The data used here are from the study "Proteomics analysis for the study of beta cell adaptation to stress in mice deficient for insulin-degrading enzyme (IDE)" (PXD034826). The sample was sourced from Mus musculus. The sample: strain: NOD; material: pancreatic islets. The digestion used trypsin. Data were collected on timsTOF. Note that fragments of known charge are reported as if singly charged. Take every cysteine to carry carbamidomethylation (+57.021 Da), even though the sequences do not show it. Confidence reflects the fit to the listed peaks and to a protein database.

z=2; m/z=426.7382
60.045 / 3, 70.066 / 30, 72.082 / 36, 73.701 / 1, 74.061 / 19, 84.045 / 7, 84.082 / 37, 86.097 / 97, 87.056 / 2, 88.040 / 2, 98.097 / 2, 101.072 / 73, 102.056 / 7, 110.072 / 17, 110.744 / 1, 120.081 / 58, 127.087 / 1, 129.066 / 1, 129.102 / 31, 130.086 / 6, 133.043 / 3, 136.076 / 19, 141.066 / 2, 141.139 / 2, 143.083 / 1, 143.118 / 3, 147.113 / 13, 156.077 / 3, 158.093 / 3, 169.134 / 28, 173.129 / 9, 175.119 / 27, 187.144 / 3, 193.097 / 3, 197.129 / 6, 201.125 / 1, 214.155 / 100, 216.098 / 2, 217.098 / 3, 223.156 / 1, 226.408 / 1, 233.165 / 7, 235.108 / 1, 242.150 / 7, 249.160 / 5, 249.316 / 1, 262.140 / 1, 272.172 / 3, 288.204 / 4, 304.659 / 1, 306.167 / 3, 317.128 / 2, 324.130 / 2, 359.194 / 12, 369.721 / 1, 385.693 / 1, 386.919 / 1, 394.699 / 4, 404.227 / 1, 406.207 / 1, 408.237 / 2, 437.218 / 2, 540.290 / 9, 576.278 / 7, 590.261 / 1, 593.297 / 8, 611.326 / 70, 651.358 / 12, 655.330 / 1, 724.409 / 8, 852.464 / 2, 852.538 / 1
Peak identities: 175.119 is y1 +R, 288.204 is y2 +L, 540.290 is y4 +DH, 611.326 is y5 +A, 306.167 is y5^2+, 724.409 is y6 +L, 242.150 is b2 +QL, 158.093 is y1-NH3, 408.237 is y3-NH3, 101.072 is a1, 214.155 is a2, 324.130 is internal ADH, 437.218 is internal LADH, 84.045 is imm(Q-NH3), 86.097 is imm(L/I), 88.040 is imm(D), 110.072 is imm(H)
Suggested sequence: QLADHLR
Confidence: fairly confident, 95%
Also possible: none close
Calculated monoisotopic mass: 851.4613 Da
Intensity explained: 51%
Backbone bonds with an ion: 5 of 6
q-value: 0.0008
Observed mass: 851.462 Da
Peptide ends: one end was not made by the enzyme
Order not shown by the fragments: D4-H5